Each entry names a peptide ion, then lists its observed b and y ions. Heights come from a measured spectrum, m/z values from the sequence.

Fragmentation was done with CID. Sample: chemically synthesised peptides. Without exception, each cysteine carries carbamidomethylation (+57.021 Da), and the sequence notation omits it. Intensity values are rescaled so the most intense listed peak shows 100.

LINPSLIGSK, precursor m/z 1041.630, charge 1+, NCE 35
291.166 1 y3
341.218 3 b3
404.250 19 y4
438.271 1 b4
517.334 11 y5
525.303 18 b5
604.366 7 y6
638.387 38 b6
701.419 100 y7
751.471 21 b7
808.493 8 b8
815.462 57 y8
895.525 9 b9
928.546 2 y9

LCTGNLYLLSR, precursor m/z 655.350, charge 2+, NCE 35
262.151 17 y2
274.122 22 b2
326.195 1 y5^2
375.170 24 b3
375.235 24 y3
382.737 1 y6^2
432.191 1 b4
439.758 1 y7^2
468.269 1 y8^2
488.319 28 y4
518.793 2 y9^2
546.234 5 b5
651.382 6 y5
659.318 1 b6
764.466 14 y6
822.381 5 b7
878.509 9 y7
935.466 34 b8
935.531 34 y8
1036.579 100 y9
1048.550 8 b9
1135.582 2 b10
1196.609 1 y10

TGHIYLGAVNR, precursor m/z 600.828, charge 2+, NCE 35
175.119 1 y1
258.648 1 y5^2
289.162 2 y2
296.135 30 b3
315.190 1 y6^2
343.187 1 b6^2
388.230 4 y3
407.216 1 b8^2
409.219 25 b4
453.264 1 y8^2
459.267 6 y4
513.772 1 b10^2
516.289 40 y5
521.793 98 y9^2
550.304 3 y10^2
572.283 30 b5
629.373 29 y6
685.367 26 b6
742.388 4 b7
792.436 100 y7
813.425 5 b8
905.520 39 y8
912.494 4 b9
1026.537 1 b10
1042.579 1 y9
1099.601 1 y10

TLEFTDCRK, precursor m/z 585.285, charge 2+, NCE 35
215.139 27 b2
289.639 1 y4^2
303.214 3 y2
340.163 4 y5^2
344.182 20 b3
413.697 25 y6^2
463.245 88 y3
478.219 100 y7^2
491.250 7 b4
512.232 1 b8^2
534.761 25 y8^2
578.271 17 y4
592.298 2 b5
679.319 58 y5
707.325 17 b6
826.388 84 y6
867.355 1 b7
955.430 74 y7
1023.456 6 b8
1068.514 1 y8

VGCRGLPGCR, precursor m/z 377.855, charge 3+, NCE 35
157.097 2 b2
168.078 1 y2^2
175.119 1 y1
196.589 1 y3^2
237.118 1 b4^2
245.116 100 y4^2
265.629 1 b5^2
317.128 1 b3
322.171 64 b6^2
335.150 2 y2
392.171 10 y3
399.208 1 b8^2
408.219 1 y7^2
473.229 3 b4
479.223 1 b9^2
488.234 13 y8^2
489.224 88 y4
516.745 31 y9^2
530.250 1 b5
602.308 1 y5
643.334 37 b6
659.329 1 y6
740.387 1 b7

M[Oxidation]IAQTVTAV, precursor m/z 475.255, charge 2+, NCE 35
189.123 21 y2
261.127 11 b2
290.171 56 y3
332.164 4 b3
389.239 15 y4
460.222 32 b4
490.287 10 y5
561.270 6 b5
618.346 6 y6
660.339 100 b6
689.383 8 y7
761.386 41 b7
802.467 3 y8
832.423 68 b8

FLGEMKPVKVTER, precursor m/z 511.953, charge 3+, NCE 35
175.119 1 y1
203.108 1 y3^2
252.642 1 y4^2
261.160 6 b2
304.162 1 y2
318.181 1 b3
366.224 1 y6^2
405.209 2 y3
414.751 1 y7^2
447.224 1 b4
478.798 2 y8^2
504.278 5 y4
544.318 7 y9^2
565.326 1 b10^2
578.264 1 b5
608.840 2 y10^2
615.849 1 b11^2
632.373 1 y5
637.350 100 y11^2
680.371 1 b12^2
693.892 7 y12^2
706.359 1 b6
731.441 1 y6
803.412 1 b7
828.494 2 y7
902.480 1 b8
1030.575 1 b9
1087.629 1 y9
1273.693 1 y11
1386.777 1 y12

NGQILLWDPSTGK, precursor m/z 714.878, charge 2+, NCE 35
204.134 1 y2
300.130 19 b3
305.182 2 y3
392.214 2 y4
413.214 20 b4
452.232 1 y8^2
489.267 47 y5
526.298 18 b5
565.316 1 y10^2
604.294 71 y6
629.346 2 y11^2
639.382 37 b6
657.856 2 y12^2
790.373 100 y7
825.462 29 b7
903.457 61 y8
940.489 20 b8
1016.541 58 y9
1037.542 1 b9
1124.573 2 b10
1129.625 20 y10
1225.621 3 b11
1257.684 1 y11
1282.643 1 b12
1314.705 1 y12

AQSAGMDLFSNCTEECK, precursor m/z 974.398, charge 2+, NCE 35
287.135 1 b3
307.143 7 y2
358.172 1 b4
415.194 1 b5
436.186 8 y3
514.195 1 y8^2
546.234 3 b6
565.229 8 y4
644.271 4 y10^2
661.261 6 b7
666.276 11 y5
701.784 1 y11^2
767.305 1 y12^2
774.345 10 b8
795.815 3 y13^2
826.307 18 y6
831.334 11 y14^2
874.850 46 y15^2
921.413 22 b9
938.879 3 y16^2
940.350 29 y7
1008.445 5 b10
1027.382 100 y8
1122.488 5 b11
1174.450 77 y9
1282.519 4 b12
1287.534 31 y10
1383.567 4 b13
1402.561 34 y11
1512.609 7 b14
1533.602 7 y12
1590.623 23 y13
1641.652 6 b15
1661.660 6 y14
1748.692 8 y15
1801.683 3 b16